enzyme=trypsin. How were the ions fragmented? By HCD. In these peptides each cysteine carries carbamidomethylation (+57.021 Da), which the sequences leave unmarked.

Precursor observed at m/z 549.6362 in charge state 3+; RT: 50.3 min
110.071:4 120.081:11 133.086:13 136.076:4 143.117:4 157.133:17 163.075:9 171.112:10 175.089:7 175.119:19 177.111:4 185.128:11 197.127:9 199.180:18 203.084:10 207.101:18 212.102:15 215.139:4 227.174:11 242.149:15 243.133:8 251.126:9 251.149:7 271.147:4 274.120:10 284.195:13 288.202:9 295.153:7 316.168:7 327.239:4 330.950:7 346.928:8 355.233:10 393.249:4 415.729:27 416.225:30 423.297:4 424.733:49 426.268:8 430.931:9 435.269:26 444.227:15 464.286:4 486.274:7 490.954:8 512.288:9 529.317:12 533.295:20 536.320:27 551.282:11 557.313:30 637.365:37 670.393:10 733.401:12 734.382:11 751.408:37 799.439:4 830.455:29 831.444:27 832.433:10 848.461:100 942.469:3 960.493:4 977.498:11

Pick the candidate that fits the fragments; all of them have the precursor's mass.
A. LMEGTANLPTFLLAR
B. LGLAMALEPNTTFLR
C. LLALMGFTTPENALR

B

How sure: 0.99
Identified fragments: 120.081 is imm(F), 143.117 is a2, 157.133 is internal LA-28, 171.112 is b2, 175.089 is internal AM-28, 175.119 is y1, 185.128 is internal LA, 203.084 is internal AM, 212.102 is internal PN, 215.139 is internal LE-28, 242.149 is internal GLA, 243.133 is internal LE, 274.120 is internal AMA, 284.195 is b3, 288.202 is y2, 316.168 is internal LAM, 327.239 is a4, 355.233 is b4, 415.729 is y7-18(2+), 416.225 is y7-17(2+), 424.733 is y7(2+), 435.269 is y3, 486.274 is b5, 529.317 is a6, 536.320 is y4, 557.313 is b6, 637.365 is y5, 670.393 is b7, 733.401 is y6-18, 734.382 is y6-17, 751.408 is y6, 799.439 is b8, 830.455 is y7-18, 831.444 is y7-17, 848.461 is y7, 977.498 is y8